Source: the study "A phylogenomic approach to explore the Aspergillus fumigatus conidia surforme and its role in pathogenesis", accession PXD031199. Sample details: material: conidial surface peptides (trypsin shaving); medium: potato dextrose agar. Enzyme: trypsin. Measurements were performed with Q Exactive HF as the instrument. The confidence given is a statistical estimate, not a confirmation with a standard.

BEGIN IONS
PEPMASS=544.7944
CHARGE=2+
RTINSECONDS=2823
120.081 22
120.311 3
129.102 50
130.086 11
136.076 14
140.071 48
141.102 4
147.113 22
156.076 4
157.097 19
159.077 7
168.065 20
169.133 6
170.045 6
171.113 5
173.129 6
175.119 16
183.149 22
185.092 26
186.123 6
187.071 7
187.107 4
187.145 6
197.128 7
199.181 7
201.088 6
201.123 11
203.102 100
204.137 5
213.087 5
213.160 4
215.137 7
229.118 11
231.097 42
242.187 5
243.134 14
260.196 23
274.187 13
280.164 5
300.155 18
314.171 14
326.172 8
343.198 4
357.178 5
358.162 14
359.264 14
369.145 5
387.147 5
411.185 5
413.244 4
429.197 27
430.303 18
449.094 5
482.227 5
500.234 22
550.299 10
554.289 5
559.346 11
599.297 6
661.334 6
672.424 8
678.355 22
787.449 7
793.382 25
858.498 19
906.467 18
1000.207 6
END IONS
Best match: TEADLEAVLK
Estimated probability: 99%
Modifications: none | Molecular formula: C47H81N11O18 | Calculated monoisotopic mass: 1087.5761 Da | Precursor error: -1.7 ppm | Matched intensity: 44% | Stretches of unproven order: T1-E2
Fragment ions: y1-H2O 129.10; y1-NH3 130.09; y1 147.11; a2 203.10; b2-H2O 213.09; b2 231.10; y2-H2O 242.19; y2 260.20; internal-ADL 300.16; internal-LEA 314.17; internal-DLE 358.16; y3 359.26; internal-EADL 429.20; y4 430.30; y5 559.35; y6 672.42; y7 787.45; y8 858.50